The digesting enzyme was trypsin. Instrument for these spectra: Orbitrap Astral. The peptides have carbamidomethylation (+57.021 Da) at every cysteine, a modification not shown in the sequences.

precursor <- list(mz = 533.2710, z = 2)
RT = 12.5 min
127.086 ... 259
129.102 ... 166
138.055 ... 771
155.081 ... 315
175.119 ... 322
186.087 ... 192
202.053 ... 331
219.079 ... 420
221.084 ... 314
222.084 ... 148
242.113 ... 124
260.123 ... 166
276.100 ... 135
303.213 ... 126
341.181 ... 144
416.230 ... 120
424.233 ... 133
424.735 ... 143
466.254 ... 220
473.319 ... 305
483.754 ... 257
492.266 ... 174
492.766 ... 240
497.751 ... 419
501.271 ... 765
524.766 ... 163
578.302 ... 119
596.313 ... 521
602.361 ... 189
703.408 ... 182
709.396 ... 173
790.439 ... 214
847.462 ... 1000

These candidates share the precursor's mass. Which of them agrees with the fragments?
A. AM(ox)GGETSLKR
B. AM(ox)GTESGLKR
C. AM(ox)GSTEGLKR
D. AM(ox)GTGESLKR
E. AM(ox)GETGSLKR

Answer: C (AM(ox)GSTEGLKR). The counts of b and y ions that match are 8 for A, 9 for B, 11 for C, 8 for D and 8 for E.

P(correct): 99%
Ions assigned: 175.119: y1; 303.213: y2; 473.319: y4; 602.361: y5; 703.408: y6; 790.439: y7; 847.462: y8; 424.233: y8 2+; 497.751: y9 2+; 219.079: b2; 276.100: b3; 155.081: b2-CH4SO; 501.271: p-CH4SO 2+; 424.735: y8 2+ M+1